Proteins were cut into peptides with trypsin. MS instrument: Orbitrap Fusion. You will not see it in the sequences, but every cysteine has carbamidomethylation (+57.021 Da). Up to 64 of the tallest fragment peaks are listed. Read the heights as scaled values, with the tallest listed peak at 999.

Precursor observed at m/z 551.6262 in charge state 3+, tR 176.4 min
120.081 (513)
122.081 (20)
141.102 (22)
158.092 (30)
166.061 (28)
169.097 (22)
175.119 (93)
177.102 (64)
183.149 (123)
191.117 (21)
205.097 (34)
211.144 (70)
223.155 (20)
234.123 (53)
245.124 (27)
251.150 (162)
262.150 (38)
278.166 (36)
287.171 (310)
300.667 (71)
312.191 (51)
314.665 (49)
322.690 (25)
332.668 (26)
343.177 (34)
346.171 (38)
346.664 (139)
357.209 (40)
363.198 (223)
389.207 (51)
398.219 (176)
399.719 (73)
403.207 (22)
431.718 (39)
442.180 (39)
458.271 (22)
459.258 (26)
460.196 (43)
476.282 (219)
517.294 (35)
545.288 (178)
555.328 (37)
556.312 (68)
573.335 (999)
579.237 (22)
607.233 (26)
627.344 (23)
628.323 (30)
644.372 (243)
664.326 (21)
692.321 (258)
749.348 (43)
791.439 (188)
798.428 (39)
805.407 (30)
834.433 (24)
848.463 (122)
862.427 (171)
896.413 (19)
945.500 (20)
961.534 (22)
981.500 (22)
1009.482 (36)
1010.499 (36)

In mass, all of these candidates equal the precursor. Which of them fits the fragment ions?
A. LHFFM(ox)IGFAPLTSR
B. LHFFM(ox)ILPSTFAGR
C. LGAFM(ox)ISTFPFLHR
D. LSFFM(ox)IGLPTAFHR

A (LHFFM(ox)IGFAPLTSR). b and y ion matches: 20 for A, 11 for B, 2 for C and 1 for D.

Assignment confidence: 99%
Fragment ions: y5 at 573.34; imm. F at 120.08; y5++ at 287.17; b5 at 692.32; y6 at 644.37; y3 at 363.20; y4 at 476.28; y7 at 791.44; b4 at 545.29; b3 at 398.22; b7 at 862.43; b2 at 251.15; b5++ at 346.66; int PL-CO at 183.15; y8 at 848.46; y1 at 175.12; int PL at 211.14; y5-NH3 at 556.31; int GF-CO at 177.10; int PLT at 312.19; b7++ at 431.72; b7-CH4SO at 798.43; int FFM(ox) at 442.18; y2 at 262.15; y3-NH3 at 346.17; y5-H2O at 555.33; y5-H2O++ at 278.17; a4 at 517.29; int GF at 205.10; y1-NH3 at 158.09; y11++ at 628.32; b6 at 805.41; y2-NH3 at 245.12; y4-NH3 at 459.26; y6++ at 322.69; a7 at 834.43; y6-NH3 at 627.34; b6++ at 403.21; int HFFM(ox) at 579.24; y4-H2O at 458.27; int AP at 169.10; int AP-CO at 141.10; a5 at 664.33; b8-CH4SO at 945.50; a2 at 223.16